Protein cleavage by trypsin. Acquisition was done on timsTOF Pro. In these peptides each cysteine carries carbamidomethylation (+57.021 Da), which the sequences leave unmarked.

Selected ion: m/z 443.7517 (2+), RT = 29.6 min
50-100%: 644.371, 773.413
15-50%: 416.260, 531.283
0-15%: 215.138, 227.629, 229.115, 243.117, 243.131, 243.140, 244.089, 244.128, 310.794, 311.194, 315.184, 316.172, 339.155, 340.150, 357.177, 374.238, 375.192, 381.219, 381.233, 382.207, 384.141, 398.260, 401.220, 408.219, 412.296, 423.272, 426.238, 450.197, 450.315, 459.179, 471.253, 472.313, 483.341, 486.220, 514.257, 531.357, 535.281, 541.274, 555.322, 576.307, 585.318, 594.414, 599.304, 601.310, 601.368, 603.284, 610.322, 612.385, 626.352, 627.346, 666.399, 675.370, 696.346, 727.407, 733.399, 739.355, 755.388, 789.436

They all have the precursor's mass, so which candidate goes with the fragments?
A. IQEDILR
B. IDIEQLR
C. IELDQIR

C, IELDQIR. b and y ion matches: 3 for A, 5 for B and 7 for C.

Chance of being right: 98%
Fragment ions: 215.138 a2, 243.131 b2, 357.177 internal LDQ, 416.260 y3, 471.253 b4, 486.220 internal ELDQ, 514.257 y4-NH3, 531.283 y4, 599.304 b5, 626.352 y5-H2O, 627.346 y5-NH3, 644.371 y5, 773.413 y6